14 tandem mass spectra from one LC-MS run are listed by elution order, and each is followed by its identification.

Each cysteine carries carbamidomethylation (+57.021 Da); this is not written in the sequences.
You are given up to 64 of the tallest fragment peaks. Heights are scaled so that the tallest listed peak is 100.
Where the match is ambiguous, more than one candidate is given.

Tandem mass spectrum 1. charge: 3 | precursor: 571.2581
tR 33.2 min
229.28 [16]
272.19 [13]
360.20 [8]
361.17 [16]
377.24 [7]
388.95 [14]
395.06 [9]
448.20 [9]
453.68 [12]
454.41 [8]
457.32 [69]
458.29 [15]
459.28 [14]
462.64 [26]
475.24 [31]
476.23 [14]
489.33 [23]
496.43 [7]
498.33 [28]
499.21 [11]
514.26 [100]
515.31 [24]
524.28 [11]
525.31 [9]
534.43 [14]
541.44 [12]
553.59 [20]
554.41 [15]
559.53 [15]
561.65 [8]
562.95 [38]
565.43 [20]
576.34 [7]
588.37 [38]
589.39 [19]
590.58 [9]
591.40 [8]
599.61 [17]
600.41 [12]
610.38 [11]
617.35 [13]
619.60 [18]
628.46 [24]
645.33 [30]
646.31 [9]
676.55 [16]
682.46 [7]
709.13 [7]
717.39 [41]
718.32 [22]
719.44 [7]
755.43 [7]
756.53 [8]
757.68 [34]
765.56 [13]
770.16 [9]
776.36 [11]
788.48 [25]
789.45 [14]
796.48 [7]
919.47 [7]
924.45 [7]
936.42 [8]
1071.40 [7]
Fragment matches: 514.26 = y6; 457.32 = y5; 645.33 = y7; 515.31 = y6 13C; 628.46 = b11++; 565.43 = p-H2O+++; 599.61 = b10++; 229.28 = y5++; 458.29 = y5 13C; 534.43 = b9++; 388.95 = y8++; 776.36 = y8; 646.31 = y7 13C; 448.20 = b4; 360.20 = y4; 936.42 = b8; 919.47 = b8-NH3; 576.34 = b5
Suggested sequence: KMMGQMTQMMGPGAGR
Estimated confidence: 0.90
Next best: none
Explained intensity: 36%; Bonds covered: 7 of 15; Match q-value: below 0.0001; Observed mass: 1710.752 Da

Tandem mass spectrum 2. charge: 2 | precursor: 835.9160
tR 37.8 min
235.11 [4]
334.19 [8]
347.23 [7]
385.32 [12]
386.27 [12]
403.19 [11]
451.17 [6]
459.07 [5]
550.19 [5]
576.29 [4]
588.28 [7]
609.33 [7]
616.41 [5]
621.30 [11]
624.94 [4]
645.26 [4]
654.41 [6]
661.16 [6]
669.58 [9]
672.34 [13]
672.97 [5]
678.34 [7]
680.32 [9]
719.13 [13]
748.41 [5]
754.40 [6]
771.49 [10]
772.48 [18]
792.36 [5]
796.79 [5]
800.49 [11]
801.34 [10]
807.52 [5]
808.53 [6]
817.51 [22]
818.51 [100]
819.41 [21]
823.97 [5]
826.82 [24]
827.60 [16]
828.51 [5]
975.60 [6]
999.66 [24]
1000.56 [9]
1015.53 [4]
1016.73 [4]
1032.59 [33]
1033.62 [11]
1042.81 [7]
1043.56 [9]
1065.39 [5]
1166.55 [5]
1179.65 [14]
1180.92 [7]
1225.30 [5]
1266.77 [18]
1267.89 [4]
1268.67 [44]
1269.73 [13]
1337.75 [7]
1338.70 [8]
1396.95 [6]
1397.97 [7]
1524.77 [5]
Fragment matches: 1268.67 = b12; 1032.59 = y9; 826.82 = p-H2O++; 999.66 = b9; 1266.77 = y11; 1179.65 = y10; 672.34 = y6; 1269.73 = b12 13C; 719.13 = y13++; 386.27 = y3-NH3; 385.32 = y3-H2O; 403.19 = y3; 1033.62 = y9 13C; 621.30 = b6-H2O; 800.49 = y14++; 669.58 = y12++; 1000.56 = b9 13C; 334.19 = b3; 678.34 = b7-H2O; 1337.75 = y12; 975.60 = y8; 654.41 = y6-H2O; 1524.77 = b14; 1267.89 = y11 13C; 235.11 = b2; 624.94 = y11-H2O++; 1015.53 = y9-NH3
Suggested sequence: AYVASFGFRGPDQQK
Estimated confidence: 0.99
Next best: none
Explained intensity: 48%; Bonds covered: 10 of 14; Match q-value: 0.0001; Observed mass: 1669.817 Da

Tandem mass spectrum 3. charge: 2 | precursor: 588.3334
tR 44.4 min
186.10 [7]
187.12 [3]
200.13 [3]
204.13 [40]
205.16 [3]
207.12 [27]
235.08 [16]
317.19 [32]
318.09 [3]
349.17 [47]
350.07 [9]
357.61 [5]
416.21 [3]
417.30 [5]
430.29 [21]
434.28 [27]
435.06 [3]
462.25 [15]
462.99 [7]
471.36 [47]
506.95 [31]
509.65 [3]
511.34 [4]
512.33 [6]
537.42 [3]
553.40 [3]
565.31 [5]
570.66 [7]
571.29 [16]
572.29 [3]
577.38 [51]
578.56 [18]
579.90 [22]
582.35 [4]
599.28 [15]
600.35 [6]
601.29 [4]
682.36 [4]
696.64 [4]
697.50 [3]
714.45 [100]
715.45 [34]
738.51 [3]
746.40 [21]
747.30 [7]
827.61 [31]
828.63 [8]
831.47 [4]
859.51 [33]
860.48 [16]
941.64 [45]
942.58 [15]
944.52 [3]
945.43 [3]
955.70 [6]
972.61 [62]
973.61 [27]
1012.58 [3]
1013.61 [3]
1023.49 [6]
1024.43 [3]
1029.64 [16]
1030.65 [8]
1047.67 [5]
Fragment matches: 714.45 = y6; 972.61 = b8; 577.38 = y5; 471.36 = y8++; 349.17 = b3; 941.64 = y8; 204.13 = y2; 715.45 = y6 13C; 859.51 = b7; 317.19 = y3; 506.95 = y9++; 827.61 = y7; 973.61 = b8 13C; 207.12 = a2; 434.28 = a4; 746.40 = b6; 430.29 = y4; 578.56 = y5 13C; 860.48 = b7 13C; 571.29 = a5; 1029.64 = b9; 235.08 = b2; 942.58 = y8 13C; 599.28 = b5; 462.25 = b4; 350.07 = b3 13C; 828.63 = y7 13C; 1030.65 = b9 13C; 747.30 = b6 13C; 186.10 = y2-H2O; 600.35 = b5 13C; 831.47 = a7; 582.35 = b5-NH3; 944.52 = a8
Suggested sequence: YANLHFLIGK
Estimated confidence: 0.99
Next best: none
Explained intensity: 86%; Bonds covered: 9 of 9; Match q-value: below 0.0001; Observed mass: 1174.652 Da

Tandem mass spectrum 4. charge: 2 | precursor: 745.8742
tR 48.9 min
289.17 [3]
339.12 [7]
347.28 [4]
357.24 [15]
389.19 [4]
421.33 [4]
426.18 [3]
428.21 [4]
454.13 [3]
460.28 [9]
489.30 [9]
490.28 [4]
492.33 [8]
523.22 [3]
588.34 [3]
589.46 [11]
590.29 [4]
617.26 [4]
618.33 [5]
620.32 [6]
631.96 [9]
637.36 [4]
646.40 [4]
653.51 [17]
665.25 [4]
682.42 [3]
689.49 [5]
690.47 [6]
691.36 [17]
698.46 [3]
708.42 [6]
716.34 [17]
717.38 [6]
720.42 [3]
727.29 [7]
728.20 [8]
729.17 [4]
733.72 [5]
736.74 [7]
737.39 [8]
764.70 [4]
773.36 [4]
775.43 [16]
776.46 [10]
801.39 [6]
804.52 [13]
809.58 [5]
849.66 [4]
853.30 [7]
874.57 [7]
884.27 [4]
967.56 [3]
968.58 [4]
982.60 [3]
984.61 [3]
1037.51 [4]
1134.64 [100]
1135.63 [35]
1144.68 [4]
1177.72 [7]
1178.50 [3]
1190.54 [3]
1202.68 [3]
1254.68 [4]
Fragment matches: 1134.64 = y10; 1135.63 = y10 13C; 716.34 = b6; 775.43 = y7; 357.24 = b3; 589.46 = y5; 776.46 = y7 13C; 631.96 = y11++; 460.28 = y4; 717.38 = b6 13C; 1144.68 = b10; 347.28 = y3; 773.36 = b7; 1037.51 = y9; 590.29 = y5 13C; 617.26 = b5; 698.46 = b6-H2O
Suggested sequence: DLQPYVGEEIEAK
Estimated confidence: 0.99
Next best: none
Explained intensity: 50%; Bonds covered: 9 of 12; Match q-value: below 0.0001; Observed mass: 1489.734 Da

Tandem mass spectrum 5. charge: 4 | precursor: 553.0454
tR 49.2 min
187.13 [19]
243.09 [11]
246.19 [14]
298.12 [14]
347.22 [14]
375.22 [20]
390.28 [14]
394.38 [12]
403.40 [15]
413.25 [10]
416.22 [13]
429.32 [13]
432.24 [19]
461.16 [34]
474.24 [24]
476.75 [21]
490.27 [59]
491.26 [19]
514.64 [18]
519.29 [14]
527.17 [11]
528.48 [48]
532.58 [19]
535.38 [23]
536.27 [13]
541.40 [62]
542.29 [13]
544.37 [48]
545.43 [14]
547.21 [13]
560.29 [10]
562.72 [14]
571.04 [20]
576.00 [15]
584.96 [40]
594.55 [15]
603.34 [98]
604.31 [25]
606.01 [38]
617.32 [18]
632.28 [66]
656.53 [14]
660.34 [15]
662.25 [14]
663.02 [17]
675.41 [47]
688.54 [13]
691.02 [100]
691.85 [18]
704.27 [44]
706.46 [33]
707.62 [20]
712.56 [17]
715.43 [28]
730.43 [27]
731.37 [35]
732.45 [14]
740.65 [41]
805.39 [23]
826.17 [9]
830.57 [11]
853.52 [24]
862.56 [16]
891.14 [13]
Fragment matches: 691.02 = y12++; 632.28 = y17+++; 541.40 = y9++; 675.41 = y18+++; 704.27 = y19+++; 740.65 = y13++; 606.01 = y10++; 461.16 = y12+++; 730.43 = b7; 187.13 = b2; 617.32 = b6; 298.12 = b3-H2O; 891.14 = y16++; 429.32 = b4; 560.29 = b5
Suggested sequence: VSELMGLVGLEPAHANRYPR
Estimated confidence: 0.99
Next best: none
Explained intensity: 34%; Bonds covered: 10 of 19; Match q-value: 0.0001; Observed mass: 2208.152 Da

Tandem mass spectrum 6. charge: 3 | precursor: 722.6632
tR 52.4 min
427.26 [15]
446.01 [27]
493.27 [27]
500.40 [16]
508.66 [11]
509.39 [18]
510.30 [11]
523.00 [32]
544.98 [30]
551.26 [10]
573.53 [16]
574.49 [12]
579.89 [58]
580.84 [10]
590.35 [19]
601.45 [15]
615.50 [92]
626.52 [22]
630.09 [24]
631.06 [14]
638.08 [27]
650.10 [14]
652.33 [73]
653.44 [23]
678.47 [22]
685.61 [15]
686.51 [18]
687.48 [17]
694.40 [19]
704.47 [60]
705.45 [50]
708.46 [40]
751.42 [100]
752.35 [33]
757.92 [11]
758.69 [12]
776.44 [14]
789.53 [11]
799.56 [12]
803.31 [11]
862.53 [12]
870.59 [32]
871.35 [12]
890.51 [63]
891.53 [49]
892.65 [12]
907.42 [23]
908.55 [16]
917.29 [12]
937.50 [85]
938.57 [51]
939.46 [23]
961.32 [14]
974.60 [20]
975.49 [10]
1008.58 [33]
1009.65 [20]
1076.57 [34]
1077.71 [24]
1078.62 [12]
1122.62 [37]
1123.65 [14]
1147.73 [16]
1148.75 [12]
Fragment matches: 751.42 = y7; 615.50 = b10++; 937.50 = y8; 652.33 = y6; 579.89 = b9++; 938.57 = y8 13C; 708.46 = b11++; 1122.62 = y10; 752.35 = y7 13C; 1008.58 = y9; 523.00 = b8++; 870.59 = y14++; 907.42 = b7; 653.44 = y6 13C; 1009.65 = y9 13C; 974.60 = y16++; 590.35 = b5; 908.55 = b7 13C; 427.26 = b4; 776.44 = b6; 1123.65 = y10 13C; 799.56 = b13-H2O++; 757.92 = b12++; 551.26 = y5
Suggested sequence: AFAHYWMHNAWVTMSGEK
Estimated confidence: 0.99
Next best: none
Explained intensity: 51%; Bonds covered: 11 of 17; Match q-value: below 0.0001; Observed mass: 2164.968 Da

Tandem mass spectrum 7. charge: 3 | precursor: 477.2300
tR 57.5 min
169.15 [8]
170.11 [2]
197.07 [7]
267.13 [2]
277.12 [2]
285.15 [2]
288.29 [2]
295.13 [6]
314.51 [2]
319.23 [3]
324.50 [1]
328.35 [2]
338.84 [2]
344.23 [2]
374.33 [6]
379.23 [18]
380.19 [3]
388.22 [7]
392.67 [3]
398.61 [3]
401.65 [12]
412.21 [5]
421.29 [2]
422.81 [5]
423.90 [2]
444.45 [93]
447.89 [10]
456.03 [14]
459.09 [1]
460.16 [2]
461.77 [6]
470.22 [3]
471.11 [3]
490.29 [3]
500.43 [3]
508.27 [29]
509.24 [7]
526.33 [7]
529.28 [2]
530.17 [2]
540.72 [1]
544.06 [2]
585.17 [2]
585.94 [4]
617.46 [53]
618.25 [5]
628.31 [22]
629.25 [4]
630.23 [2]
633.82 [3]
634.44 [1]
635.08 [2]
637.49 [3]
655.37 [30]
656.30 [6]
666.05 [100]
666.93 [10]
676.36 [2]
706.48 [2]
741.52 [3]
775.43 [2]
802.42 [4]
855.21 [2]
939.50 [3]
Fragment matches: 666.05 = y10++; 444.45 = y10+++; 617.46 = y9++; 655.37 = y5; 508.27 = y4; 628.31 = b5 or b10++; 379.23 = y3; 401.65 = y6++; 169.15 = a2; 197.07 = b2; 388.22 = b6++; 509.24 = y4 13C; 526.33 = b8++; 656.30 = y5 13C; 802.42 = y6; 380.19 = y3 13C; 470.22 = y7++; 939.50 = y7; 490.29 = y4-H2O; 775.43 = b6; 328.35 = y5++; 344.23 = b3
Suggested sequence: VPFM(+15.99)HFFEGFR
Estimated confidence: 0.99
Next best: none
Explained intensity: 75%; Bonds covered: 8 of 10; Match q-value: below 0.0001; Observed mass: 1428.668 Da

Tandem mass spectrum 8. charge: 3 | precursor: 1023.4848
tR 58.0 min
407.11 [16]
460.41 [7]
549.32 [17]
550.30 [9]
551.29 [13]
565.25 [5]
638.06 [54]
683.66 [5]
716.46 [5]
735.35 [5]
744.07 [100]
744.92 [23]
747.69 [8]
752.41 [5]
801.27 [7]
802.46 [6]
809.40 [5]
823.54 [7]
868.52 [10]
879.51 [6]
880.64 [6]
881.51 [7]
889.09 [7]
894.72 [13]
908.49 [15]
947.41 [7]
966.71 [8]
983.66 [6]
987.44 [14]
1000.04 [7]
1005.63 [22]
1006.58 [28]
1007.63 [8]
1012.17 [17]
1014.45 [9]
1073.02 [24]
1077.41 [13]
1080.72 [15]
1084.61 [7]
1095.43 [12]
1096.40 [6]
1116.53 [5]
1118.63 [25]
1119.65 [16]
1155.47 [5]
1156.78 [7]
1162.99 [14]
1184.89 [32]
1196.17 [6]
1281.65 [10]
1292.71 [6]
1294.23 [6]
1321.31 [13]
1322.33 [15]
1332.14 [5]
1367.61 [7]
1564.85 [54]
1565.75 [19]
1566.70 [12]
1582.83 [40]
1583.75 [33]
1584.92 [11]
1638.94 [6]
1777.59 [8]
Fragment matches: 744.07 = y13++; 1564.85 = b15-H2O; 638.06 = y11++; 1582.83 = b15; 1583.75 = b15 13C; 1184.89 = y21++; 1006.58 = b10-H2O; 1118.63 = y10; 1073.02 = y19++; 1565.75 = b15-H2O 13C; 1119.65 = y10 13C; 407.11 = y3; 908.49 = y8; 987.44 = y17++; 1321.31 = y24++; 894.72 = y15++; 1077.41 = b11-H2O; 1095.43 = b11; 1281.65 = b13; 1007.63 = b10-H2O 13C; 889.09 = b17-H2O++; 1096.40 = b11 13C; 1292.71 = y23++
Suggested sequence: EGLQGTDSHVAGEWDPDRPLSISVDTMR
Estimated confidence: 0.90
Next best: none
Explained intensity: 61%; Bonds covered: 11 of 27; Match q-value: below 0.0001; Observed mass: 3067.433 Da

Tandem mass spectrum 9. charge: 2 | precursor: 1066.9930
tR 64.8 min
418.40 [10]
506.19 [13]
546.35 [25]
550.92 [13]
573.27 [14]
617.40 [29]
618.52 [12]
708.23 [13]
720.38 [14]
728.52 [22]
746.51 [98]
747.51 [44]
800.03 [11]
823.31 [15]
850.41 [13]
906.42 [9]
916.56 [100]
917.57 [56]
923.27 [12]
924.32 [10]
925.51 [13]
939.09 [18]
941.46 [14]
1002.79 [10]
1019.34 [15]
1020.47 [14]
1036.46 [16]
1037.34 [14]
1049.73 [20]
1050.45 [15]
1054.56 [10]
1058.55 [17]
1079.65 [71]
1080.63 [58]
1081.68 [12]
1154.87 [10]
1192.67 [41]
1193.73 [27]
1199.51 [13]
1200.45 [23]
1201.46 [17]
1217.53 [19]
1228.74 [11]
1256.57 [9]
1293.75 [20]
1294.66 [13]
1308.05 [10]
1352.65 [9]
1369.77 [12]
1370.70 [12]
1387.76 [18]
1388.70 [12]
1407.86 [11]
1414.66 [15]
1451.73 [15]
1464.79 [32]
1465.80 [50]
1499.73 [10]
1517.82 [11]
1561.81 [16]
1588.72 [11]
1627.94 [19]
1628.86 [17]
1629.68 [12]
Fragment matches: 916.56 = y10; 746.51 = y8; 1079.65 = y11; 1080.63 = y11 13C; 917.57 = y10 13C; 747.51 = y8 13C; 1192.67 = y12; 1464.79 = y15; 617.40 = y7; 1193.73 = y12 13C; 546.35 = y6; 1200.45 = b11-NH3; 1293.75 = y13; 1217.53 = b11; 1627.94 = y16; 1387.76 = b13; 1201.46 = b11-NH3 13C; 1628.86 = y16 13C; 1036.46 = b10-H2O; 823.31 = b8-NH3; 941.46 = b9; 1199.51 = b11-H2O; 1294.66 = y13 13C; 506.19 = b5; 708.23 = b7-H2O; 1370.70 = b13-NH3; 923.27 = b9-H2O; 618.52 = y7 13C; 1388.70 = b13 13C; 1407.86 = y14; 1054.56 = b10; 1499.73 = b14-NH3; 418.40 = y4; 1256.57 = b12-H2O
Suggested sequence: SMGDDYGNTLYGIEAGAGLTK
Estimated confidence: 0.99
Next best: none
Explained intensity: 68%; Bonds covered: 11 of 20; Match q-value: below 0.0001; Observed mass: 2131.971 Da

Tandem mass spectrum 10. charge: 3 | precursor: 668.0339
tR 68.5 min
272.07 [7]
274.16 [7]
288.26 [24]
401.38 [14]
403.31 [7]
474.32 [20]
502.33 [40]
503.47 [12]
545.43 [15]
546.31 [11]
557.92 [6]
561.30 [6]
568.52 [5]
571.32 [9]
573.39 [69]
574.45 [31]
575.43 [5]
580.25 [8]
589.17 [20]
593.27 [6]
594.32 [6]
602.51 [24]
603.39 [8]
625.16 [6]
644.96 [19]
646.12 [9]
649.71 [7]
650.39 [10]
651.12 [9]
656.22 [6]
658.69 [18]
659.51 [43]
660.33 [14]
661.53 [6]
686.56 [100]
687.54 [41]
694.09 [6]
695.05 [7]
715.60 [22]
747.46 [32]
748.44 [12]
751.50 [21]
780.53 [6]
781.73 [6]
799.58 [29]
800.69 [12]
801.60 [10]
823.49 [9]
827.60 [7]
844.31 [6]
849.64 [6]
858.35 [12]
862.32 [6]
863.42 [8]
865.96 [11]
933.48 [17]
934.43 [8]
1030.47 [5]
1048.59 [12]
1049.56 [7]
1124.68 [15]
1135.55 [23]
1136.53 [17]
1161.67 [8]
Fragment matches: 686.56 = y6; 573.39 = y5; 687.54 = y6 13C; 502.33 = y4; 574.45 = y5 13C; 799.58 = y7; 288.26 = y2; 602.51 = b10++; 715.60 = b12++; 401.38 = y3; 503.47 = y4 13C; 800.69 = y7 13C; 858.35 = b15++; 827.60 = y14-H2O++; 274.16 = b2; 593.27 = b10-H2O++
Suggested sequence: LCGLCEDKNLLIATLLR
Estimated confidence: 0.99
Next best: none
Explained intensity: 45%; Bonds covered: 7 of 16; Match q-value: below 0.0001; Observed mass: 2001.080 Da

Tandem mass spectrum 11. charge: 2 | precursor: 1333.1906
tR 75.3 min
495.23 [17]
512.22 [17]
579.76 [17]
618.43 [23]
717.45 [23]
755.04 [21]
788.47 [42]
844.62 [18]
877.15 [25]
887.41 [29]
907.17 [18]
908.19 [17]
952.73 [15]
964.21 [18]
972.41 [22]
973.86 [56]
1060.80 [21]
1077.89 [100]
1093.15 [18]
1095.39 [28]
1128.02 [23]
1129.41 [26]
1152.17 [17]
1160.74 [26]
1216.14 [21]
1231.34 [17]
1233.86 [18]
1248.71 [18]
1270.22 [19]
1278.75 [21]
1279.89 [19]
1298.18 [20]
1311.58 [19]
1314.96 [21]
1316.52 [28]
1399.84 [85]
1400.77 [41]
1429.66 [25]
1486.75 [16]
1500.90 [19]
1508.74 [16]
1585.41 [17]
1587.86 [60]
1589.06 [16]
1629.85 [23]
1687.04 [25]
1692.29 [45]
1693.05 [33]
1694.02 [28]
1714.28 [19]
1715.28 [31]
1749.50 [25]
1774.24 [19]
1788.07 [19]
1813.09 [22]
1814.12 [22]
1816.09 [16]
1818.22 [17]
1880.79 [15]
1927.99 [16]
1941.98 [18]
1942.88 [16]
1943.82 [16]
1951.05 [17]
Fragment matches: 1077.89 = y22++; 1399.84 = y15; 1587.86 = y17; 788.47 = y8; 1400.77 = y15 13C; 1160.74 = y12; 1687.04 = y18; 717.45 = y7; 618.43 = y6; 1629.85 = b17-H2O; 1500.90 = y16; 1248.71 = b12-H2O; 495.23 = b5-NH3; 512.22 = b5; 1589.06 = y17 13C
Suggested sequence: LAAQQPPWSVSTPAAAAMVAVTGDLGR
Estimated confidence: 0.90
Next best: none
Explained intensity: 34%; Bonds covered: 9 of 26; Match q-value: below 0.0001; Observed mass: 2664.367 Da

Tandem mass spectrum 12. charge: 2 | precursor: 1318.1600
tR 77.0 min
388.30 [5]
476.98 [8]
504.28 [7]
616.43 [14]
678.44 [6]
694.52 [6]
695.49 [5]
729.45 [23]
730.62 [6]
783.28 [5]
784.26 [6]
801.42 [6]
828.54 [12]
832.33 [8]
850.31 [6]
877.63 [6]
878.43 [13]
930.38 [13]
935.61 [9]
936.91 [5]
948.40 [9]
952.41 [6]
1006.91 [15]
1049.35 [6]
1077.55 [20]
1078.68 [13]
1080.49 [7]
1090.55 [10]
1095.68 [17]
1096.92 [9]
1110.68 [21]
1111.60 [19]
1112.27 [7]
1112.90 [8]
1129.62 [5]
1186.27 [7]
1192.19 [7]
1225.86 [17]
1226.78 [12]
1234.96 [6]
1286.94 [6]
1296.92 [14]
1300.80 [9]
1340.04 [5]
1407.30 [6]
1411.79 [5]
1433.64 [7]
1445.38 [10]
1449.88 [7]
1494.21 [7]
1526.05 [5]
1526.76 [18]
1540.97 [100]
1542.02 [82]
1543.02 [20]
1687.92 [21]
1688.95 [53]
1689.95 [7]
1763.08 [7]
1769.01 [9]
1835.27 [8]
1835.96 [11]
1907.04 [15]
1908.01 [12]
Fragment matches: 1540.97 = y15; 1542.02 = y15 13C; 729.45 = y7; 1687.92 = y16; 1110.68 = y11; 1077.55 = b12-H2O; 1111.60 = y11 13C; 1095.68 = b12; 1225.86 = y12; 1907.04 = b20; 616.43 = y6; 1296.92 = y13; 1078.68 = b12-H2O 13C; 930.38 = b11-H2O; 1908.01 = b20 13C; 1226.78 = y12 13C; 828.54 = y8; 948.40 = b11; 1835.27 = y17; 801.42 = b10; 388.30 = y4; 783.28 = b10-H2O
Suggested sequence: AAGSVAASDAFFPFADGPQVLIDGGVR
Estimated confidence: 0.90
Next best: none
Explained intensity: 55%; Bonds covered: 10 of 26; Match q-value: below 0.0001; Observed mass: 2634.305 Da

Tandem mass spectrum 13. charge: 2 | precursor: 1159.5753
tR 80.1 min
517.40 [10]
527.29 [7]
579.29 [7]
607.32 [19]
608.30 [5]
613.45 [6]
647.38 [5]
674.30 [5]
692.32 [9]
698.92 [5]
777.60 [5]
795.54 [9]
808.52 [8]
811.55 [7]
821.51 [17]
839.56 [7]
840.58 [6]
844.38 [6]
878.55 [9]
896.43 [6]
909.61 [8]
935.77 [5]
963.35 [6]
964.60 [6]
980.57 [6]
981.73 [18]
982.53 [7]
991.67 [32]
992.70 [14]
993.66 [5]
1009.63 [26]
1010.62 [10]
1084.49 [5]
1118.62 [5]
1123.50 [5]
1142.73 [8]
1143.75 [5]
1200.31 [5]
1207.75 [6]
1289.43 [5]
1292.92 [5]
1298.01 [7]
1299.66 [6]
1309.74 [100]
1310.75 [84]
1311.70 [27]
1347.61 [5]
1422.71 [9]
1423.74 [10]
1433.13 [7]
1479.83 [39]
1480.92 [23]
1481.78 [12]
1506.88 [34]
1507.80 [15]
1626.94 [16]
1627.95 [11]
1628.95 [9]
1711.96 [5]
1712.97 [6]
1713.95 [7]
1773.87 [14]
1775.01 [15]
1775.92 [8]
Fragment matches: 1309.74 = y12; 1310.75 = y12 13C; 1479.83 = y14; 991.67 = b10-H2O; 1009.63 = b10; 1480.92 = y14 13C; 607.32 = y5; 981.73 = a10; 821.51 = b8-H2O; 1626.94 = y15; 1775.01 = y16 13C; 992.70 = b10-H2O 13C; 1773.87 = y16; 1627.95 = y15 13C; 1423.74 = y13 13C; 1010.62 = b10 13C; 517.40 = a6; 1422.71 = y13; 878.55 = b9-H2O; 692.32 = b7; 808.52 = y7; 909.61 = y8; 811.55 = a8; 527.29 = b6-H2O; 839.56 = b8; 1712.97 = b17 13C; 980.57 = y9; 896.43 = b9; 1207.75 = b12; 608.30 = y5 13C; 1711.96 = b17; 674.30 = b7-H2O
Suggested sequence: FGLGGIFFGLPTMATSNPMFGR
Estimated confidence: 0.90
Next best: none
Explained intensity: 69%; Bonds covered: 10 of 21; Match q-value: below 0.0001; Observed mass: 2317.136 Da

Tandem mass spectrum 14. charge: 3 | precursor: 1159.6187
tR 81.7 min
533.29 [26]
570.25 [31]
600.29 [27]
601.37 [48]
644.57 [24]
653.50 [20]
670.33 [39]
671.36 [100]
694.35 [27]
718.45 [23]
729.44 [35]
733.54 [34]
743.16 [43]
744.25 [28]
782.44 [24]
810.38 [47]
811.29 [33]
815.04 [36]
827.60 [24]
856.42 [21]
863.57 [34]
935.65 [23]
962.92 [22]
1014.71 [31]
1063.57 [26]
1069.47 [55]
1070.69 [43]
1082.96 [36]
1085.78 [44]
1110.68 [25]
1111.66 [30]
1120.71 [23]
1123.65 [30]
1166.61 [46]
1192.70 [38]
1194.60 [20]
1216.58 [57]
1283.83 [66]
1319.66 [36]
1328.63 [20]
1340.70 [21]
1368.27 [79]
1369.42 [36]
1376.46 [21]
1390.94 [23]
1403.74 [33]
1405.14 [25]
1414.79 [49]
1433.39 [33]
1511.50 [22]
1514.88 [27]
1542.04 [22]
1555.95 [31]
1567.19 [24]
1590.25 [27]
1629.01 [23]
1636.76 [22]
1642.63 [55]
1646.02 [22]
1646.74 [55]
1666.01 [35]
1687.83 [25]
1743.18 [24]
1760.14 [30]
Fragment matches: 1368.27 = y28++; 810.38 = b17++; 1166.61 = b12; 743.16 = b7; 670.33 = y6; 1319.66 = y27++; 1014.71 = y9; 1111.66 = y10; 600.29 = a6; 718.45 = b15++; 1646.02 = y16; 1511.50 = y31++
Suggested sequence: VPVCGDDPLAAAVAVLAVLGHLGLGPQTDPNQVGR
Estimated confidence: 0.90
Next best: none
Explained intensity: 21%; Bonds covered: 10 of 34; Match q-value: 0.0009; Observed mass: 3475.834 Da

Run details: The origin of the sample is Cutibacterium granulosum DSM 20700. Protein cleavage by trypsin. Run on Orbitrap Fusion Lumos, fragmented with CID. MS2 resolution: low (0.5 m/z tolerance).